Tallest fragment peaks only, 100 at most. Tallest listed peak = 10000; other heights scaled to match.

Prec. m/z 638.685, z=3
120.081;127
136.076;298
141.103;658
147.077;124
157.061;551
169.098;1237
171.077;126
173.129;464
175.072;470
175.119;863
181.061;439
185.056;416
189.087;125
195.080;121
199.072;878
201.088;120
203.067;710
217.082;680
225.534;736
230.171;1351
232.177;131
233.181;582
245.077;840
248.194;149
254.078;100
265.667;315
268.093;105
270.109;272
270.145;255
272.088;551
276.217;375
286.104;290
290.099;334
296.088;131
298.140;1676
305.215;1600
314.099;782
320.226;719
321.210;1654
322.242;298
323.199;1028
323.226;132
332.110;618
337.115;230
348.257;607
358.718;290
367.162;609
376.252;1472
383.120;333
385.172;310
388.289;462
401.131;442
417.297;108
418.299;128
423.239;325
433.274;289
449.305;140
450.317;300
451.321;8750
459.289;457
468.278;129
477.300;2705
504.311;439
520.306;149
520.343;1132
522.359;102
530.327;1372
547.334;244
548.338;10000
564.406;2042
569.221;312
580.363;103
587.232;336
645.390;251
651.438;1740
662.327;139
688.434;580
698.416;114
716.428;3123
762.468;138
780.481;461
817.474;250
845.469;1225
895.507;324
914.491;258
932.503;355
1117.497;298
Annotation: y1 at 451.32; y2 at 564.41; y3 at 651.44; y4 at 780.48; y5 at 895.51; b1 at 376.25; b2 at 477.30; b3 at 548.34; b4 at 645.39; b5 at 716.43; b6 at 845.47; b7 at 932.50; y4-H2O at 762.47; b2-H2O at 459.29; b3-H2O at 530.33; b5-H2O at 698.42; b7-H2O at 914.49; a1 at 348.26; a2 at 449.31; a3 at 520.34; a5 at 688.43; a6 at 817.47; int. AP-CO at 141.10; int. SS-CO at 147.08; int. SS-H2O at 157.06; int. AP at 169.10; int. SS at 175.07; int. SD-H2O at 185.06; int. ES-CO at 189.09; int. ES-H2O at 199.07; int. AE at 201.09; int. SD at 203.07; int. ES at 217.08; int. DE at 245.08; int. TAP at 270.15; int. SSD-H2O at 272.09; int. SSD at 290.10; int. PAE at 298.14; int. SDE-H2O at 314.10; int. SDE at 332.11; int. PAES at 385.17; int. PAESSD at 587.23; cleaved tag at 305.22
Call: (tmtpro)-ATAPAESSDESIK(tmtpro), probability 99%
Mods: a TMTpro tag on the N-terminus and a TMTpro tag on K13; Formula: C69[13C]14H138N16[15N]4O30; Backbone bonds with an ion: 12 of 12

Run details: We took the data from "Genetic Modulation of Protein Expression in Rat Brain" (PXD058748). Sample from Rattus norvegicus. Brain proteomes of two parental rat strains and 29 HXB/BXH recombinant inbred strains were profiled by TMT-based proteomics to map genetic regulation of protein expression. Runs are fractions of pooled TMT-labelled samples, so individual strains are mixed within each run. Enzymatic digestion was performed using trypsin. Recorded with HCD fragmentation (instrument: Orbitrap Fusion).